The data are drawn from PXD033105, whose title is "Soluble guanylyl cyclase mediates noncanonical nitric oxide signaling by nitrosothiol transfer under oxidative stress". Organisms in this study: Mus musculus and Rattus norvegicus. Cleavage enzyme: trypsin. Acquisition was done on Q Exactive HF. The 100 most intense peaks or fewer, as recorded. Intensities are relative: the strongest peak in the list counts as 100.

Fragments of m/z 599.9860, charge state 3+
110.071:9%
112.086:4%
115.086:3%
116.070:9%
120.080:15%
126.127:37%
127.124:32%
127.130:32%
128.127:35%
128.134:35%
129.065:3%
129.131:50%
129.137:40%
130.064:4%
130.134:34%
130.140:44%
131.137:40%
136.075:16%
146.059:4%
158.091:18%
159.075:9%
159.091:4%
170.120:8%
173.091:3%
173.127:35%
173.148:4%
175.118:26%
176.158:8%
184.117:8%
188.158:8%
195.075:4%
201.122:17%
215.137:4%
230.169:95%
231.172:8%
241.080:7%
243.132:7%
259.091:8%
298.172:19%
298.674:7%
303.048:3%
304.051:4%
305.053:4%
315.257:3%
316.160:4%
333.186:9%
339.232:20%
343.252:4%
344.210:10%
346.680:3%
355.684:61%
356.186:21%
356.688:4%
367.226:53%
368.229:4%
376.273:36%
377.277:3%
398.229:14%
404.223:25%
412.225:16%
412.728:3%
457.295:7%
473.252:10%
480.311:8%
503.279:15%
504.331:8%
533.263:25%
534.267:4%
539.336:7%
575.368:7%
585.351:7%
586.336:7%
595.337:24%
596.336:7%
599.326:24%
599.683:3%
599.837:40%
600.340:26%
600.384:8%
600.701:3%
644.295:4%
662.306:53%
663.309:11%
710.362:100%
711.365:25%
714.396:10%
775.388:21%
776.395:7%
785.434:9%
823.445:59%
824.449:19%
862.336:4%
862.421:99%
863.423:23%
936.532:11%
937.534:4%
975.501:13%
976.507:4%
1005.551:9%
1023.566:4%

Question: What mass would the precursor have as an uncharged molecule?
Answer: The calculation (m/z − 1.00728) × 3 returns 1796.936 Da.

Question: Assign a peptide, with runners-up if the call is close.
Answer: [+229.1629]-HLDDLISIEEAGTR, probability 99%

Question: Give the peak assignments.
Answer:
- y(1), 175.118
- y(3), 333.186
- y(4), 404.223
- y(5), 533.263
- y(6), 662.306
- y(7), 775.388
- y(8), 862.421
- y(9), 975.501
- b(1), 367.226
- b(1)(2+), 184.117
- b(2), 480.311
- b(3), 595.337
- b(3)(2+), 298.172
- b(4), 710.362
- b(4)(2+), 355.684
- b(5), 823.445
- b(5)(2+), 412.225
- b(6), 936.532
- b(7), 1023.566
- y(1)-NH3, 158.091
- y(3)-NH3, 316.160
- y(6)-H2O, 644.295
- b(4)-H2O(2+), 346.680
- b(7)-H2O, 1005.551
- b(7)-H2O(2+), 503.279
- a(1), 339.232
- int. AG, 129.065
- int. GT, 159.075
- int. IS-CO, 173.127
- int. IS, 201.122
- int. IE-CO, 215.137
- int. EE-H2O, 241.080
- int. IE, 243.132
- int. EE, 259.091
- imm(H), 110.071
- imm(R-NH3), 112.086
- tag ion, 230.169
- tag reporter, 126.127
- tag reporter, 127.124
- tag reporter, 127.130
- tag reporter, 128.127
- tag reporter, 128.134
- tag reporter, 129.131
- tag reporter, 129.137
- tag reporter, 130.134
- tag reporter, 130.140
- tag reporter, 131.137
- tag ion iso1, 231.172
- b(3)(2+) iso1, 298.674
- b(4)(2+) iso1, 356.186
- b(4)(2+) iso2, 356.688
- b(1) iso1, 368.229
- b(5)(2+) iso1, 412.728
- y(5) iso1, 534.267
- b(3) iso1, 596.336
- y(6) iso1, 663.309
- b(4) iso1, 711.365
- y(7) iso1, 776.395
- b(5) iso1, 824.449
- y(8) iso1, 863.423
- b(6) iso1, 937.534
- y(9) iso1, 976.507

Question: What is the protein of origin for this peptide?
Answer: M-phase phosphoprotein 8 (Mphosph8, G3V8T1, Rattus norvegicus), residues 307 to 320.

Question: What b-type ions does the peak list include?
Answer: b1, b2, b3, b4, b5, b6 and b7.

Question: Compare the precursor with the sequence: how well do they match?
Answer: theoretical_mz=599.9897; error=-6.1 ppm.

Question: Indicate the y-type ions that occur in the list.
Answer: y1, y3, y4, y5, y6, y7, y8 and y9.